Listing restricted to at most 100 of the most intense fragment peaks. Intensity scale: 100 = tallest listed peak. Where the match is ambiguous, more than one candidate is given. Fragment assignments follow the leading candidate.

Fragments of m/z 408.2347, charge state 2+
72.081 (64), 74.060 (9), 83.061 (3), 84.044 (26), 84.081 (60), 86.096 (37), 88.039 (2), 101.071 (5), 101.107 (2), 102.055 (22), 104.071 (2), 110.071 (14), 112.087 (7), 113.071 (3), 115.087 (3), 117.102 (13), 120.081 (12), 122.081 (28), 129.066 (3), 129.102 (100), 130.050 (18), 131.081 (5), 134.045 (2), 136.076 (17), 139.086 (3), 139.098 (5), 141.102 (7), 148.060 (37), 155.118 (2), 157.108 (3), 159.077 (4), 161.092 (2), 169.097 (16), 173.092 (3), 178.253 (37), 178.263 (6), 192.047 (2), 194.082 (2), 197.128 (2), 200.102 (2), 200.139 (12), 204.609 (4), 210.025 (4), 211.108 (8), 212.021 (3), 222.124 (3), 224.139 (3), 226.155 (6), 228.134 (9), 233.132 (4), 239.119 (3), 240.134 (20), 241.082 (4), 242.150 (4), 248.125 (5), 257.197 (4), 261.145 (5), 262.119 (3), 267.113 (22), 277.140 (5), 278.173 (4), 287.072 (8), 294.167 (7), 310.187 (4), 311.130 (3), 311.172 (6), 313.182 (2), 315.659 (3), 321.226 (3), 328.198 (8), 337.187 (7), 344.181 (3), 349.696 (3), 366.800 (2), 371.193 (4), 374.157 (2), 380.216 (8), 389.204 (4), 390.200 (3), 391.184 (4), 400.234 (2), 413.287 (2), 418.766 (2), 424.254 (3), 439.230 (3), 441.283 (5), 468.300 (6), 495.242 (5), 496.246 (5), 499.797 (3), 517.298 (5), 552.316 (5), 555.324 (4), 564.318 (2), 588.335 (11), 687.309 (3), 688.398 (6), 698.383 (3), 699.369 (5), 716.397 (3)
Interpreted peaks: 148.060 [y1 +E], 261.145 [y2 +L], 389.204 [y3 +Q], 517.298 [y4 +K], 588.335 [y5 +A], 716.397 [y6 +Q], 228.134 [b2 +VQ], 555.324 [b5 +AKQ], 130.050 [y1-H2O], 371.193 [y3-H2O], 698.383 [y6-H2O], 699.369 [y6-NH3], 349.696 [y6-H2O(2+)], 211.108 [b2-NH3], 200.139 [a2], 328.198 [int. QAK], 441.283 [int. AKQL], 72.081 [immonium V], 84.044 [immonium E-H2O], 84.081 [immonium K-NH3], 86.096 [immonium L/I], 101.071 [immonium Q], 101.107 [immonium K], 102.055 [immonium E]
Best hit: VQAKQLE (99%)
PTMs: none
Precursor mass error: -0.0 ppm
Bond coverage: 6 of 6
Measured neutral mass: 814.455 Da

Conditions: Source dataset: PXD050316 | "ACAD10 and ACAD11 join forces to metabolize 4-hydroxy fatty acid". Sample species: Homo sapiens. HA/SBP-tagged ACAD10 affinity-purified from HepG2 lysate with anti-HA or streptavidin beads; S-Trap digestion with trypsin/LysC; nano-LC reversed-phase C18 gradient; Orbitrap Fusion Lumos DDA with HCD, Orbitrap MS1/MS2; Proteome Discoverer Sequest search. Spectra were acquired by HCD fragmentation; the instrument was Orbitrap Fusion Lumos.